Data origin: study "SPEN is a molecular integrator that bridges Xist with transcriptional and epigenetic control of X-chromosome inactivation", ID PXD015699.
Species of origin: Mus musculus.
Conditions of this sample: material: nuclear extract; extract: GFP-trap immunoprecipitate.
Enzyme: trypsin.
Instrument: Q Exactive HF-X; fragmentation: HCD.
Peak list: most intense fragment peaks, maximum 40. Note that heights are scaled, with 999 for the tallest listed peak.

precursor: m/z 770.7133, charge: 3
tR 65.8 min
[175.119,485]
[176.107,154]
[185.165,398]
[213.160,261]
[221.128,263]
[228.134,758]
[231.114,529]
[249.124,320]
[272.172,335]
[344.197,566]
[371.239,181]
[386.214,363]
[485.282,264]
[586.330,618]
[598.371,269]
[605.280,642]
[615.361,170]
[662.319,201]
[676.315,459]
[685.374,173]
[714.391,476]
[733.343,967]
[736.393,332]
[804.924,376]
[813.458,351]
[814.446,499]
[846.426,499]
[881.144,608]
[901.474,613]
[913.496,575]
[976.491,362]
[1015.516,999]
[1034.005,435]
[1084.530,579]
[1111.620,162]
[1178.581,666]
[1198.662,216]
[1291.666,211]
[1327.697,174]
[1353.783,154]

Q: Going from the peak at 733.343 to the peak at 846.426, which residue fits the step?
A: The residue mass of leucine or isoleucine (L/I) is 113.084, which matches the gap of 113.083.

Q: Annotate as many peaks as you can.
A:
- y1, 175.119
- y5, 605.280
- y6, 733.343
- y7, 846.426
- y12++, 736.393
- y13++, 804.924
- y16++, 976.491
- y17++, 1034.005
- y18++, 1084.530
- b12++, 676.315

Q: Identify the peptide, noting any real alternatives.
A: {"AATDDDLHRINELIQGNMQR": 0.99}
Apparently also in the isolation window: FTLYNSTDLVNPR (2+, m/z 770.39): b2 249.124, y2 272.172, y3 386.214, y4 485.282, y5 598.371, y7 814.446, y8 901.474, y9 1015.516, y10 1178.581, y11 1291.666